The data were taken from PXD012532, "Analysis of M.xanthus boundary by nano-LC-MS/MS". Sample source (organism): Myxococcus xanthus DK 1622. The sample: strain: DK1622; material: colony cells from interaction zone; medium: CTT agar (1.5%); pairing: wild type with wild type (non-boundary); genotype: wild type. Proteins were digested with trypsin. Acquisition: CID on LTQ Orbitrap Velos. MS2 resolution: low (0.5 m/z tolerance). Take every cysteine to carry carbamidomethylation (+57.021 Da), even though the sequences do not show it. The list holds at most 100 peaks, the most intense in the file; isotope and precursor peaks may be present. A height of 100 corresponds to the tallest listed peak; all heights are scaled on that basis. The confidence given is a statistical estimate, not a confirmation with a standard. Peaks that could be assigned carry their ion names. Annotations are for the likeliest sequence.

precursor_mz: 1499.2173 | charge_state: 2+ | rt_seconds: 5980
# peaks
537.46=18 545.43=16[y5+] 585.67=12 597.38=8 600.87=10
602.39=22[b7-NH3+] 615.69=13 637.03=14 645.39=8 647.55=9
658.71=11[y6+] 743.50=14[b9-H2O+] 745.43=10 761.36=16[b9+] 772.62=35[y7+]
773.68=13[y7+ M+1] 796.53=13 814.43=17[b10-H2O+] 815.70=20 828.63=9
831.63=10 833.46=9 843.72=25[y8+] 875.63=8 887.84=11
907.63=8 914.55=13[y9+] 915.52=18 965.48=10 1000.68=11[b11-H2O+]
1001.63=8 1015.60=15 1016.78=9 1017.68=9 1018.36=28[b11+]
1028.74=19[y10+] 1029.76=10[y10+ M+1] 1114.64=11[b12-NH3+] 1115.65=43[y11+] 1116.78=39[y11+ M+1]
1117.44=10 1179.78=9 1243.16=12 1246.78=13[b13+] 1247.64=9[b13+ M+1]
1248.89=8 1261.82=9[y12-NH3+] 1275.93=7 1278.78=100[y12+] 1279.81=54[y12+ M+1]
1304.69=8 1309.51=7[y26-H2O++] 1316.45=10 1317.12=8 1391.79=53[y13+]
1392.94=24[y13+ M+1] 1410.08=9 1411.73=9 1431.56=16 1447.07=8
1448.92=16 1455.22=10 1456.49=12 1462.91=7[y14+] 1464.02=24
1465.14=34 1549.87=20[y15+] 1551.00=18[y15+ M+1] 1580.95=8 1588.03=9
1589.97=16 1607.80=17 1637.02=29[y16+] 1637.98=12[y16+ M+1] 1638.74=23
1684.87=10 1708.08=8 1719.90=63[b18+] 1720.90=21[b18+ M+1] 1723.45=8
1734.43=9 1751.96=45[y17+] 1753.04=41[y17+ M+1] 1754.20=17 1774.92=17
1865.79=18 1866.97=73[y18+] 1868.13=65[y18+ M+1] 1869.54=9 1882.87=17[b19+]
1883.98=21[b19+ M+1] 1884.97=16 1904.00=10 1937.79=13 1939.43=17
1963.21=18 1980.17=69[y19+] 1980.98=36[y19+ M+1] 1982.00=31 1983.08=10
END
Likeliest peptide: SSGMANAAAAWLDDSSAIYSNAANILGVEK (prob. 0.99)
PTMs: none
Formula: C128H201N35O46S
Theoretical neutral mass: 2996.4186 Da
Error: +0.5 ppm
Protein: Outer membrane protein P1 (MXAN_7040, Q1CWS0)
Residues: 30-59
Protein's organism: Myxococcus xanthus
Neutral mass: 2996.420 Da